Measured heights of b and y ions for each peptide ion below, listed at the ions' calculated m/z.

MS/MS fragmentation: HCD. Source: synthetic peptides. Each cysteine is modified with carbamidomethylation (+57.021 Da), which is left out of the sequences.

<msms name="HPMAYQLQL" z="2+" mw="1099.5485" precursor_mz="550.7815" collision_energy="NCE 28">
<mz_array>132.102 235.119 260.160 300.634 364.663 366.159 373.245 421.205 437.197 600.260 728.318 841.403 969.461</mz_array>
<intensity_array>14 13 15 4 29 2 2 7 15 32 100 46 11</intensity_array>
<label>"y(1)" "b(2)" "y(2)" "b(5)++" "b(6)++" "b(3)" "y(3)" "b(7)++" "b(4)" "b(5)" "b(6)" "b(7)" "b(8)"</label>
</msms>

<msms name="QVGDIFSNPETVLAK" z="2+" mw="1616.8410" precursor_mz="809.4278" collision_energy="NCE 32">
<mz_array>147.113 218.150 228.134 285.156 331.234 400.183 430.302 513.267 531.350 553.298 757.445 861.410 871.488 958.520 1105.589 1218.673 1333.700 1390.721 1489.790</mz_array>
<intensity_array>19 29 36 8 39 22 15 12 24 2 91 3 32 79 100 23 9 65 3</intensity_array>
<label>"y(1)" "y(2)" "b(2)" "b(3)" "y(3)" "b(4)" "y(4)" "b(5)" "y(5)" "y(10)++" "y(7)" "b(8)" "y(8)" "y(9)" "y(10)" "y(11)" "y(12)" "y(13)" "y(14)"</label>
</msms>

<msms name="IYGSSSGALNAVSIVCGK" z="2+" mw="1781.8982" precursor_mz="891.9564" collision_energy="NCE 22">
<mz_array>147.113 204.134 277.155 334.176 364.165 421.208 463.233 508.240 576.317 595.272 652.294 663.349 723.331 725.372 753.883 762.418 833.455 835.414 836.415 947.498 950.458 1021.495 1060.582 1120.563 1131.619 1188.641 1207.595 1275.673 1320.679 1362.705 1419.748 1449.737 1506.758 1579.778</mz_array>
<intensity_array>3 22 25 14 59 13 59 6 18 4 4 100 26 4 70 31 38 44 20 78 10 16 56 31 24 48 12 47 10 30 17 12 40 4</intensity_array>
<label>"y(1)" "y(2)" "b(2)" "b(3)" "y(3)" "b(4)" "y(4)" "b(5)" "y(5)" "b(6)" "b(7)" "y(6)" "b(8)" "y(15)++" "y(16)++" "y(7)" "y(8)" "y(17)++" "b(9)" "y(9)" "b(10)" "b(11)" "y(10)" "b(12)" "y(11)" "y(12)" "b(13)" "y(13)" "b(14)" "y(14)" "b(15)" "y(15)" "y(16)" "b(16)"</label>
</msms>

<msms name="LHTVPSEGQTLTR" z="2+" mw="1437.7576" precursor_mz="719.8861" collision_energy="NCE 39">
<mz_array>175.119 251.150 276.167 352.198 451.266 490.298 494.757 618.357 675.378 804.421 891.453 988.506 1087.574 1188.622</mz_array>
<intensity_array>22 100 2 38 1 3 2 1 18 4 6 95 20 37</intensity_array>
<label>"y(1)" "b(2)" "y(2)" "b(3)" "b(4)" "y(4)" "y(9)++" "y(5)" "y(6)" "y(7)" "y(8)" "y(9)" "y(10)" "y(11)"</label>
</msms>

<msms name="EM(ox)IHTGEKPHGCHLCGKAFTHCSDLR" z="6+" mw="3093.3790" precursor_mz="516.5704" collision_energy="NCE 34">
<mz_array>175.119 288.203 325.650 394.179 403.230 444.703 484.555 490.262 518.237 520.247 522.250 553.756 567.936 640.287 646.314 650.293 685.973 718.324 726.330 787.352 888.399 1035.468 1106.505</mz_array>
<intensity_array>18 100 7 11 7 6 7 27 9 4 8 9 5 13 11 48 5 11 16 8 5 4 3</intensity_array>
<label>"y(1)" "y(2)" "y(5)++" "y(6)++" "y(3)" "y(7)++" "y(12)+++" "y(4)" "y(8)++" "b(9)++" "y(13)+++" "y(9)++" "y(14)+++" "y(16)+++" "y(11)++" "y(5)" "y(17)+++" "y(18)+++" "y(12)++" "y(6)" "y(7)" "y(8)" "y(9)"</label>
</msms>

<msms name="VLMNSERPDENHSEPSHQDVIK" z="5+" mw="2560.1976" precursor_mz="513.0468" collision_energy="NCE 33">
<mz_array>147.113 213.160 260.197 359.265 370.208 426.214 462.251 464.229 464.239 474.292 570.288 602.351 638.818 672.984 695.839 696.645 701.995 734.987 739.410 740.009 760.360 783.689 826.442 923.495 980.434 1052.537 1139.569</mz_array>
<intensity_array>57 33 19 15 16 5 35 6 6 9 12 18 13 7 6 7 50 23 8 100 5 37 6 43 7 8 9</intensity_array>
<label>"y(1)" "b(2)" "y(2)" "y(3)" "y(6)++" "y(11)+++" "y(8)++" "y(12)+++" "b(8)++" "y(4)" "y(10)++" "y(5)" "y(11)++" "y(17)+++" "y(12)++" "b(18)+++" "y(18)+++" "b(19)+++" "y(6)" "y(19)+++" "y(13)++" "y(20)+++" "y(7)" "y(8)" "b(17)++" "y(9)" "y(10)"</label>
</msms>

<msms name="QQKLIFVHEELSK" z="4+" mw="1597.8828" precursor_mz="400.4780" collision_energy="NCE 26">
<mz_array>147.113 234.145 330.175 347.229 371.690 421.224 476.271 484.933 494.759 498.303 551.301 605.314 742.373 841.441</mz_array>
<intensity_array>27 17 7 7 80 33 15 11 100 6 31 31 54 13</intensity_array>
<label>"y(1)" "y(2)" "y(8)+++" "y(3)" "y(6)++" "y(7)++" "y(4)" "b(12)+++" "y(8)++" "b(4)" "y(9)++" "y(5)" "y(6)" "y(7)"</label>
</msms>

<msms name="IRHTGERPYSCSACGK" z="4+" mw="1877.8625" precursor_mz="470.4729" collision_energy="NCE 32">
<mz_array>147.113 204.134 254.653 261.621 270.192 283.164 284.160 316.510 341.636 347.685 364.165 370.865 385.152 399.876 407.251 425.736 435.202 453.219 474.262 522.234 555.794 589.267 593.261 599.310 657.782 679.325 682.265 686.293 694.363 722.841 736.816 758.360 769.297 1029.413</mz_array>
<intensity_array>15 57 9 8 23 3 4 3 7 3 73 10 3 24 36 12 71 2 4 100 40 20 7 78 20 28 27 60 2 29 21 27 10 3</intensity_array>
<label>"y(1)" "y(2)" "b(4)++" "y(5)++" "b(2)" "b(5)++" "b(7)+++" "b(8)+++" "y(6)++" "b(6)++" "y(3)" "b(9)+++" "y(7)++" "b(10)+++" "b(3)" "b(7)++" "y(4)" "b(11)+++" "b(8)++" "y(5)" "b(9)++" "y(15)+++" "y(10)++" "b(10)++" "y(11)++" "b(11)++" "y(6)" "y(12)++" "b(6)" "b(12)++" "y(13)++" "b(13)++" "y(7)" "y(9)"</label>
</msms>